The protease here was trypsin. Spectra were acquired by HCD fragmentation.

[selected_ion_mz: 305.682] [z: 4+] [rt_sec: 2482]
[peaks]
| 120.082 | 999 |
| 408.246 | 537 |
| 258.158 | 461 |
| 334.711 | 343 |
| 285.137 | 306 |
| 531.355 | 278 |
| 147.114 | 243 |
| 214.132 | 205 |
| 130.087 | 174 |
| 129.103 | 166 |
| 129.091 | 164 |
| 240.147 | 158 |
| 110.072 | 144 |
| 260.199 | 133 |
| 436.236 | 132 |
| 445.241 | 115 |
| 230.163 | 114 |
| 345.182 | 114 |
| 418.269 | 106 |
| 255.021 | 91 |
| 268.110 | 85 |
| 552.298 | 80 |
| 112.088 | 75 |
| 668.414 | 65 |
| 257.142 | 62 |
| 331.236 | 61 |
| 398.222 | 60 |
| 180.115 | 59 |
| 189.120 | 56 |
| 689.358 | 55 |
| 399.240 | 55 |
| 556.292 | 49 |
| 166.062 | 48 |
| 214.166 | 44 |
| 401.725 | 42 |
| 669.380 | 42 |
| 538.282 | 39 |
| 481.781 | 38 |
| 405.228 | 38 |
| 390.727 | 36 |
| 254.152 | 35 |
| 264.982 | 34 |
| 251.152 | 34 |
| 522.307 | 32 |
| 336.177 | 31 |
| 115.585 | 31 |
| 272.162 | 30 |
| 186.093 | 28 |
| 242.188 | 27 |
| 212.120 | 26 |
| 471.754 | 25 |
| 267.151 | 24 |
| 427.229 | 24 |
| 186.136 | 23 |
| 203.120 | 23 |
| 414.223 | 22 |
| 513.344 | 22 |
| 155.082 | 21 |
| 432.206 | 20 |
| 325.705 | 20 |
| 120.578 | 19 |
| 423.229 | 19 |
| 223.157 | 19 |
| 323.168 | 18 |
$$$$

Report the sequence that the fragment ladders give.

The neutral mass calculated from the precursor m/z 305.682 and charge 4+ is 1218.699 Da.

Stepping through the y ions from the C-terminus, beginning from water plus a proton (19.018):
y1 147.114: +128.096 = K
y2 260.199: +113.085 = L/I
y3 331.236: +71.037 = A
y4 418.269: +87.033 = S
y5 531.355: +113.086 = L/I
y6 668.414: +137.059 = H
Interval from the last y ion to the full peptide (MH+): 551.29 = an unresolved gap

For the b series, read from the N-terminus and start from a proton (1.007):
b2 258.158: +257.151 = possibly E + K, or R + T (order not shown)
b3 405.228: +147.070 = F
b4 552.298: +147.070 = F
b5 689.358: +137.060 = H

What the steps support is [257.151 Da]FFHLSALK; they leave the rest open. Read L as L or I.

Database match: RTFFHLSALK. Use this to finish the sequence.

257.151: RT, 257.149 by calculation
Whole peptide: calculated 1218.687 Da, measured 1218.699.

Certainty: 99%
Annotation: immonium H (110.072); immonium R-NH3 (112.088); immonium F (120.082); b2-H2O++ (120.578); y1-H2O (129.103); y1-NH3 (130.087); y1 (147.114); b3++ (203.120); int HL-CO (223.157); a2 (230.163); b2-H2O (240.147); y2-H2O (242.188); int HL (251.152); int LSA-H2O (254.152); int FH-CO (257.142); b2 (258.158); y2 (260.199); int LSA (272.162); int FH (285.137); y6-H2O++ (325.705); y3 (331.236); y6++ (334.711); b5-H2O++ (336.177); b5++ (345.182); int FHL (398.222); y7-H2O++ (399.240); b6++ (401.725); b3 (405.228); y7++ (408.246); y4 (418.269); int FFH (432.206); b7-H2O++ (436.236); b7++ (445.241); b8-H2O++ (471.754); y8++ (481.781); y5-H2O (513.344); y5 (531.355); b4 (552.298); y6 (668.414); b5 (689.358)